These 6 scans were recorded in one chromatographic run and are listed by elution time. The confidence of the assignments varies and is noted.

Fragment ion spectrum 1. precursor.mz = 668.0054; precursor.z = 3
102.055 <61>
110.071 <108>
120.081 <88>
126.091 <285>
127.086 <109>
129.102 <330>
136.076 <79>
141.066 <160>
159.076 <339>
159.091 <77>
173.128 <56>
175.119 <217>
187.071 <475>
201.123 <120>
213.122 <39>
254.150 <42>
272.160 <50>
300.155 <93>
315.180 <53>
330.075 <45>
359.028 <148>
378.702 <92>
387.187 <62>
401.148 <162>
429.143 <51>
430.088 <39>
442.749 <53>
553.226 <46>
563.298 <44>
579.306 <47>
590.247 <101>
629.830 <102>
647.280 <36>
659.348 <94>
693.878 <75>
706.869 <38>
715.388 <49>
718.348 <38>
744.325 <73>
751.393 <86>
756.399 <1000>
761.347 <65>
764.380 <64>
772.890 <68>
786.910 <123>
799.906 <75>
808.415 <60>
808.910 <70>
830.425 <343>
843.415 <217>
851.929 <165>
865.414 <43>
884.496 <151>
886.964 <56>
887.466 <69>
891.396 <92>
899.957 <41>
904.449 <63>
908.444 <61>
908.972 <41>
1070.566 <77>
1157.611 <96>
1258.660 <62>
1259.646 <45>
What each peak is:
102.055	immonium E
159.076	a2
159.091	immonium W
173.128	int IS-CO
175.119	y1
187.071	b2
201.123	int IS
272.160	a3
300.155	b3
315.180	int WK
378.702	y7++
387.187	b4
442.749	y8++
579.306	y10++
629.830	y11++
659.348	y6
706.869	y12-NH3++
715.388	y12++
756.399	y7
764.380	y13-NH3++
772.890	y13++
799.906	y14-NH3++
808.415	y14++
808.910	y14++ M+1
843.415	y15-NH3++
851.929	y15++
884.496	y8
899.957	y16-NH3++
1070.566	y9
1157.611	y10
1258.660	y11
Potential peptides:
1. GEISADK(+43.01)TSWKPGGQLER - 0.75

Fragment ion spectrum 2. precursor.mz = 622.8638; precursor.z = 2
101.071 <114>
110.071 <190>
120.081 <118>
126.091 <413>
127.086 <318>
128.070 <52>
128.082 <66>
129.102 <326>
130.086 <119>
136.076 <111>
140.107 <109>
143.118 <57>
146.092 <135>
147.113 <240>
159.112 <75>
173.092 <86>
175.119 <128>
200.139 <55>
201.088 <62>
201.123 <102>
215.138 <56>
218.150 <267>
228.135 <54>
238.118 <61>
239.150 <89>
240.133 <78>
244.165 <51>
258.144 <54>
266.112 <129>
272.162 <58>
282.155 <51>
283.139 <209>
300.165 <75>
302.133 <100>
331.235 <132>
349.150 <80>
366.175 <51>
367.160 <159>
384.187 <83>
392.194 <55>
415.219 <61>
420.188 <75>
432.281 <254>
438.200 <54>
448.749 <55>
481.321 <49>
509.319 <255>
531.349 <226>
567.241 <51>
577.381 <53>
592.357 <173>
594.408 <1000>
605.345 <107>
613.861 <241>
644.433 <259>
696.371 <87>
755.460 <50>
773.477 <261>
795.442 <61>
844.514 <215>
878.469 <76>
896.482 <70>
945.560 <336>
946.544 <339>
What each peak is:
101.071	a1
129.102	y1-H2O
130.086	y1-NH3
147.113	y1
200.139	y2-H2O
201.123	y2-NH3
218.150	y2
282.155	b2-H2O
283.139	b2-NH3
300.165	b2
302.133	int TAE
331.235	y3
384.187	b3-NH3
415.219	int TAEI
432.281	y4
448.749	b8-H2O++
531.349	y5
613.861	prec-H2O++
644.433	y6
696.371	b6-H2O
755.460	y7-H2O
773.477	y7
795.442	b7-H2O
844.514	y8
896.482	b8-H2O
945.560	y9
Potential peptides:
1. QK(+43.01)TAEIVTLAK - 0.90
Calculated mass: 1243.7136 Da
Precursor mass error: -0.4 ppm
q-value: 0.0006
Protein's organism: Streptomyces coelicolor

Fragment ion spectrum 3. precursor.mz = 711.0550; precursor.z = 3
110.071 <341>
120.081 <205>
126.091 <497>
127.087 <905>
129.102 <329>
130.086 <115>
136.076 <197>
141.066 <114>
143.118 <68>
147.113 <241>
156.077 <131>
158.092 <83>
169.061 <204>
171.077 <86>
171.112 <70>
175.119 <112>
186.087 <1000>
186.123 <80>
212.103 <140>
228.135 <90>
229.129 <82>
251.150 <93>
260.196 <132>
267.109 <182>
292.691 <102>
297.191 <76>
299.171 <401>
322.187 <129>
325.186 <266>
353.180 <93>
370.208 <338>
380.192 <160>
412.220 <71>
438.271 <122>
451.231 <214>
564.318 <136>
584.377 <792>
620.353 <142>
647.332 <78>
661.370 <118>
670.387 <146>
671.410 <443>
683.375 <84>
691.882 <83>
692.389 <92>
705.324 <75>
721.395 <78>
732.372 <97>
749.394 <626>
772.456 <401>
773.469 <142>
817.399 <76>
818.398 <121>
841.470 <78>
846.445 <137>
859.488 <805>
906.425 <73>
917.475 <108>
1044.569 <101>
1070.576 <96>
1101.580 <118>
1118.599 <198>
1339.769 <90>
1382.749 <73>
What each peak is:
110.071	immonium H
126.091	immonium K(ac)-NH3
129.102	y1-H2O
130.086	y1-NH3
143.118	immonium K(ac)
147.113	y1
158.092	a2
169.061	b2-NH3
171.112	int GL
186.087	b2
212.103	int PGG
228.135	int NL
251.150	int IH
260.196	y2
267.109	int HE
292.691	y6++
299.171	b3
322.187	int AIH
325.186	int PGGL
353.180	b4-NH3
370.208	b4
380.192	int IHE
438.271	int PGGLI
451.231	int AIHE
584.377	y6
620.353	b6
671.410	y7
721.395	a7
732.372	b7-NH3
749.394	b7
772.456	y8
841.470	y9-H2O
846.445	b8
859.488	y9
Potential peptides:
1. ANLAIHEPPTGK(+42.01)STSPGGLIK at M+1 - 0.99
Calculated mass: 2129.1481 Da
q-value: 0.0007
Protein's organism: Streptomyces coelicolor

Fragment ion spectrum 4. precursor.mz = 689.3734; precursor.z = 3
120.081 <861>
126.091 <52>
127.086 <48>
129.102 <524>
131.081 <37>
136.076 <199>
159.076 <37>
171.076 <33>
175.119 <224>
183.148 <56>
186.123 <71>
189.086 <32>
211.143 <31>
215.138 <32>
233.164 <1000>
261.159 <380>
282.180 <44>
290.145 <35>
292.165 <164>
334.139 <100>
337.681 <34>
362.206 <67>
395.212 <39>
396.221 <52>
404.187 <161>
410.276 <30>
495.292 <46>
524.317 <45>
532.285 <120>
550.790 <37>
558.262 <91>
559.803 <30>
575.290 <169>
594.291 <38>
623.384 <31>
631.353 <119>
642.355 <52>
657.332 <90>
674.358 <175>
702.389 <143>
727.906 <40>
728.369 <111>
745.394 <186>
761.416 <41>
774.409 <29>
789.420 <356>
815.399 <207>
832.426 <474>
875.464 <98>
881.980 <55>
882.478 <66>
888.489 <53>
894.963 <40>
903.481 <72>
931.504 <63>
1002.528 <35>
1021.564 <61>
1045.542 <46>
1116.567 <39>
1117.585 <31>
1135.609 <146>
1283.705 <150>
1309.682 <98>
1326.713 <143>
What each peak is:
120.081	immonium F
131.081	int SA-CO
136.076	immonium Y
159.076	int SA
171.076	int TS-H2O
175.119	y1
183.148	int PL-CO
189.086	int TS
211.143	int PL
215.138	int LT
233.164	a2
261.159	b2
282.180	int PLA
290.145	y2
292.165	int YK
337.681	y5++
362.206	b3
396.221	int PLAN
404.187	y3
410.276	int KPLA
495.292	int PLANV
558.262	y4-NH3
559.803	b10-NH3++
575.290	y4
594.291	b5-H2O
657.332	y5-NH3
674.358	y5
727.906	y13++
728.369	y6-NH3
745.394	y6
815.399	y7-NH3
832.426	y7
894.963	y16-NH3++
903.481	y16++
931.504	y8
1021.564	b9
1045.542	y9
1116.567	y10
1135.609	b10
1309.682	y12-NH3
1326.713	y12
Potential peptides:
1. FLTSYKPLANVSAVK(+43.01)NDR - 0.90
Calculated mass: 2065.0956 Da
Precursor mass error: +1.3 ppm
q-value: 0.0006
Protein's organism: Streptomyces coelicolor

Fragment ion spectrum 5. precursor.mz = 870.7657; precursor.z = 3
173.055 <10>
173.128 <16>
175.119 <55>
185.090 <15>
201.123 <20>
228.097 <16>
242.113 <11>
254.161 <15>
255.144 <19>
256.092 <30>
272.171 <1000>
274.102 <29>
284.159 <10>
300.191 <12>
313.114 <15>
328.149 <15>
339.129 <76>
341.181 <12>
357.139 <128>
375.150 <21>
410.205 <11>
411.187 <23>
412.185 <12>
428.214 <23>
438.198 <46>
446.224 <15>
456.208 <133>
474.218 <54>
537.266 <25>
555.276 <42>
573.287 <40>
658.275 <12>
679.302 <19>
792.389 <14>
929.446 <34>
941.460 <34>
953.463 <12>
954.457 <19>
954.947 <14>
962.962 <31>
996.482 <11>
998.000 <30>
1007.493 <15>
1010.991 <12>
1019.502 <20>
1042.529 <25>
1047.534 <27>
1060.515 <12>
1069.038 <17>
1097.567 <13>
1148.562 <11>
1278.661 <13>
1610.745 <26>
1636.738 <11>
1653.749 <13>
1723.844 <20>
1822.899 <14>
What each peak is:
173.055	b2
173.128	int TV-CO
175.119	y1
201.123	int TV
254.161	y2-H2O
255.144	y2-NH3
256.092	b3-H2O
272.171	y2
274.102	b3
300.191	int TVV
357.139	b4-H2O
375.150	b4
446.224	a5
456.208	b5-H2O
474.218	b5
555.276	b6-H2O
573.287	b6
679.302	y5
792.389	y6
929.446	y7
941.460	b10-H2O
962.962	y16++
1010.991	y17-NH3++
1019.502	y17++
1042.529	y8
1060.515	y18-NH3++
1069.038	y18++
1278.661	y10
Potential peptides:
1. DGTTVVIGESK(+43.01)SDHVIHLYEDPR - 0.80

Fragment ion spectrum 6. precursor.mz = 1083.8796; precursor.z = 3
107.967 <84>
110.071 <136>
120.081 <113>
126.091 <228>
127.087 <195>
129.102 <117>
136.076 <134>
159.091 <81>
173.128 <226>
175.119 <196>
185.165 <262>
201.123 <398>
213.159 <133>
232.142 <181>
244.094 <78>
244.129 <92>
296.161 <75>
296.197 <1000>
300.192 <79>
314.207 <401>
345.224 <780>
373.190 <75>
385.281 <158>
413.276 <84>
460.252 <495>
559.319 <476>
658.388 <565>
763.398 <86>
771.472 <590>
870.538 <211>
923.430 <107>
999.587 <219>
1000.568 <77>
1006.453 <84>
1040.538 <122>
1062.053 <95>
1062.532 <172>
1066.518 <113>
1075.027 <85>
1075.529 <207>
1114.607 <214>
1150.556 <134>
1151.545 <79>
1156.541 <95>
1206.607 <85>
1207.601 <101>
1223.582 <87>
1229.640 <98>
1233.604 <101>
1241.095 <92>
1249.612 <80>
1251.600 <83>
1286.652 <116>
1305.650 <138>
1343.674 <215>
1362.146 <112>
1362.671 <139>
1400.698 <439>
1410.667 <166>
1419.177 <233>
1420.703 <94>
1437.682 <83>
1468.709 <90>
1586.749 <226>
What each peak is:
110.071	immonium H
173.128	a2
175.119	y1
185.165	int IV-CO
201.123	b2
213.159	int IV
232.142	y2
244.094	int GEG
296.197	b3-H2O
300.192	int SIV
314.207	b3
345.224	y3
385.281	a4
413.276	b4
460.252	y4
559.319	y5
658.388	y6
771.472	y7
870.538	y8
999.587	y9
1114.607	y10
1229.640	y11
1286.652	y12
1343.674	y13
1362.146	y27++
1400.698	y14
1410.667	y28-NH3++
1419.177	y28++
1468.709	y29++
1586.749	y16
Potential peptides:
1. LSIVNGAIK(+43.01)HSGDNLTGEGGGDDEVIVVDLGR - 0.85
Calculated mass: 3248.6273 Da
Precursor mass error: -3.2 ppm
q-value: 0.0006
Protein's organism: Streptomyces coelicolor

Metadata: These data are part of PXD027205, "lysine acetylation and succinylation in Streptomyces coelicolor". The specimen is from Streptomyces coelicolor. Sample conditions: strain: M145; material: mycelium cells; medium: TSB with 50 mM glucose; time: log phase, 2 days. Proteins were proteolysed with trypsin. Instrument and fragmentation method: Q Exactive HF-X, HCD.